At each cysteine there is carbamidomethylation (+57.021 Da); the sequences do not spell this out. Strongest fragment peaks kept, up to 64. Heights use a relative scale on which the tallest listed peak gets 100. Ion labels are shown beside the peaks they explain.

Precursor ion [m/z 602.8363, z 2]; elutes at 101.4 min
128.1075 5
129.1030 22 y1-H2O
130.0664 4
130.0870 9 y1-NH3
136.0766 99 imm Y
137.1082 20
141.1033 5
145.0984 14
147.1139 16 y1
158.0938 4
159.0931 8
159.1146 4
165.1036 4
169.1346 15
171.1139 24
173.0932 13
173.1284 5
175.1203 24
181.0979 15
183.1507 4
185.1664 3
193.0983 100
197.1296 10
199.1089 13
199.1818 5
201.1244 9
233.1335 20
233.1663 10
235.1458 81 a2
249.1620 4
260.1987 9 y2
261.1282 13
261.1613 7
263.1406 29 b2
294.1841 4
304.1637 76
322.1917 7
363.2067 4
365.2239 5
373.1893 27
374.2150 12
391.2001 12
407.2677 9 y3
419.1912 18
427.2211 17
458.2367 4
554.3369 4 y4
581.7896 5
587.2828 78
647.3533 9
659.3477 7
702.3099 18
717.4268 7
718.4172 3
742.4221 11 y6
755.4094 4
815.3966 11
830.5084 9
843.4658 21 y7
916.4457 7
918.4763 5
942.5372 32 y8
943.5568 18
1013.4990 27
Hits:
- YVVTSTFFLK 0.99
Modified residues: none
Chemical formula: C60H89N11O15
Monoisotopic mass: 1203.6540 Da
Precursor mass error: +3.4 ppm
Cleavages seen: 7 of 9
Neutral mass: 1203.658 Da
Residues the ladder does not order: Y1-V2, S5-T6

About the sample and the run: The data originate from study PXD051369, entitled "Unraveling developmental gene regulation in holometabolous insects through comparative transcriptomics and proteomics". organism=Bombyx mori. Recorded for this sample: material: whole animal; time: egg, freshly laid (white); stage: egg. The proteins had been digested by trypsin. Fragmentation was carried out by HCD, with Orbitrap Exploris 480 as the instrument.